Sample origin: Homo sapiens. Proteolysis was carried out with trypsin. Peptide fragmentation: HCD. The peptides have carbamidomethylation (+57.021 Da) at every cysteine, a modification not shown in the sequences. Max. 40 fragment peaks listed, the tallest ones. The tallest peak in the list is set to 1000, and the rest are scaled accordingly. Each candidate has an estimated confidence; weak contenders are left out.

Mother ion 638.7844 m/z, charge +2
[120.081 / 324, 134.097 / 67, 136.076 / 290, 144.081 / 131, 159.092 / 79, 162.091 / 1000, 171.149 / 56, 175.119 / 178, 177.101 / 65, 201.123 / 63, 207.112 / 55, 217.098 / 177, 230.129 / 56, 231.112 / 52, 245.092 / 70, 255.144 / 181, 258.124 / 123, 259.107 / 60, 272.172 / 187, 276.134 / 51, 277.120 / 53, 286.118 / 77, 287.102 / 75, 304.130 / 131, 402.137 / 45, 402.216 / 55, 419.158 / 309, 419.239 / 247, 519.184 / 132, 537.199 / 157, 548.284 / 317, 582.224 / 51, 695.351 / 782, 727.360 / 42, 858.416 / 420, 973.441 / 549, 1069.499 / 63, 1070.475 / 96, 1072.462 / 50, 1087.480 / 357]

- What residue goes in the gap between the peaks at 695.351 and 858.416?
  They sit 163.065 apart, and that matches tyrosine (Y) (residue mass 163.063).

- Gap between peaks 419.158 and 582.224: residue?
  Spacing 163.066 -> tyrosine (Y), residue mass 163.063.

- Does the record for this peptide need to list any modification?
  Yes. On the peptide: acetylation on the N-terminus.

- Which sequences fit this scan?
  [Acetyl]-FNDYFEFPR (confidence 99%)

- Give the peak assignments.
    162.091 a1
  695.351 y5
  973.441 y7
  858.416 y6
  1087.480 y8
  120.081 F immonium
  548.284 y4
  419.158 b3
  136.076 Y immonium
  419.239 y3
  272.172 y2
  255.144 y2-17
  175.119 y1
  304.130 b2
  286.118 b2-18
  287.102 b2-17
  259.107 internal FE-18
  402.216 y3-17
  277.120 internal FE
  582.224 b4
  276.134 a2

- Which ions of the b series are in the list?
  b2, b3 and b4.

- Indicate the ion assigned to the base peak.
  At m/z 162.091 the ion is a1, which denotes the first residue (F), charge 1+, minus CO.

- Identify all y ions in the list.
  y1, y2, y3, y4, y5, y6, y7 and y8.